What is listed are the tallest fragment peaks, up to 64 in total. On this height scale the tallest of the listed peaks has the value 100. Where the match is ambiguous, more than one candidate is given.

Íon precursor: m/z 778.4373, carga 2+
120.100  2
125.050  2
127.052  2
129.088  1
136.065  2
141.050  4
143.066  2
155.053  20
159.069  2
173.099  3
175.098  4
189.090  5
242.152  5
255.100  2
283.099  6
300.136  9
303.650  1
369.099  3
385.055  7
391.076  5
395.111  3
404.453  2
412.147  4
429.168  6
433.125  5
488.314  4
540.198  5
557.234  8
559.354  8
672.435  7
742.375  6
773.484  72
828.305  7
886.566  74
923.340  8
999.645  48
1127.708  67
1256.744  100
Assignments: y4 = 488.314 | y5 +A = 559.354 | y6 +L = 672.435 | y7 +T = 773.484 | y8 +L = 886.566 | y9 +L = 999.645 | y10 +Q = 1127.708 | y11 +E = 1256.744 | b3 +(cam)-NQE = 429.168 | b4 +Q = 557.234 | b2-NH3 = 283.099 | b3-NH3 = 412.147 | b4-NH3 = 540.198
Possible peptides:
- (cam)-NQEQLLTLASILR | toss-up
Neutral mass: 1554.860 Da

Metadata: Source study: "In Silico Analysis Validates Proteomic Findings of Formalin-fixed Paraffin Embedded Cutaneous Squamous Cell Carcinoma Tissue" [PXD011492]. The sample material stems from Homo sapiens. The sample: material: skin tissue, formalin-fixed paraffin-embedded, laser-capture microdissected; clinical group: cutaneous squamous cell carcinoma tumor. The digest was prepared with trypsin. Acquisition was done on LTQ Orbitrap.